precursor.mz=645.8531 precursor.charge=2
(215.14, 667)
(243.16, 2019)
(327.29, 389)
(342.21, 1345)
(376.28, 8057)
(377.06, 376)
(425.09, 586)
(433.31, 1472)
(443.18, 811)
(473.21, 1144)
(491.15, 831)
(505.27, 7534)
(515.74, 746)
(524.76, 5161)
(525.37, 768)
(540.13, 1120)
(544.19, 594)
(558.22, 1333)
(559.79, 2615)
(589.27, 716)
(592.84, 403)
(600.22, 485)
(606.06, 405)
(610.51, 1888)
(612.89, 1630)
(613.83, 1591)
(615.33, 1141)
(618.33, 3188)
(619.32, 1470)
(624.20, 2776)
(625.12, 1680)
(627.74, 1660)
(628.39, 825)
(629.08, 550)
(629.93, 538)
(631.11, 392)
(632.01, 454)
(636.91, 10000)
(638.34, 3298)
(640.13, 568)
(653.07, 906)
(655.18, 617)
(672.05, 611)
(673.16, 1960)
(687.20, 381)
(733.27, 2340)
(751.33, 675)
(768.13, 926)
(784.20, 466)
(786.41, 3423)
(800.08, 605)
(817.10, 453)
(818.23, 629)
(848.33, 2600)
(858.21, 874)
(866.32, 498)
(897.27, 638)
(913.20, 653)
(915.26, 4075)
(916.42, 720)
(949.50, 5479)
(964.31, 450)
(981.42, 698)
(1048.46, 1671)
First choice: LEVTDDLEK[TMT6plex]
Conf.: almost certain
Modifications: a TMT 6/10/11-plex tag on K9 | Chemical formula: C53[13C]4H96N11[15N]O21 | Calculated mass: 1289.6918 Da | Protein: Protein phosphatase 1A (Ppm1a, P49443) | Residues: 258-266 | Measured neutral mass: 1289.692 Da | Stretches of unproven order: none
Annotated peaks:
ion	m/z
parent-H2O++	636.91
y1	376.28
y2	505.27
y6	949.50
y7++	524.76
b8	915.26
b7	786.41
y3	618.33
y5	848.33
y4	733.27
b2	243.16
b6	673.16
y7	1048.46
y3 iso1	619.32
b3	342.21
b5	558.22
b5-H2O	540.13
b4	443.18
b8 iso1	916.42
y8++	589.27
a2	215.14
b8-H2O	897.27
b6-H2O	655.18
b4-H2O	425.09

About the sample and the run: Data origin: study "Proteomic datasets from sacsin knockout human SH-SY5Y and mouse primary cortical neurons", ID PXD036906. Sample species: Mus musculus. Proteolysis was carried out with trypsin. Method used for fragmentation: CID. Fragment tolerance: 0.5 m/z.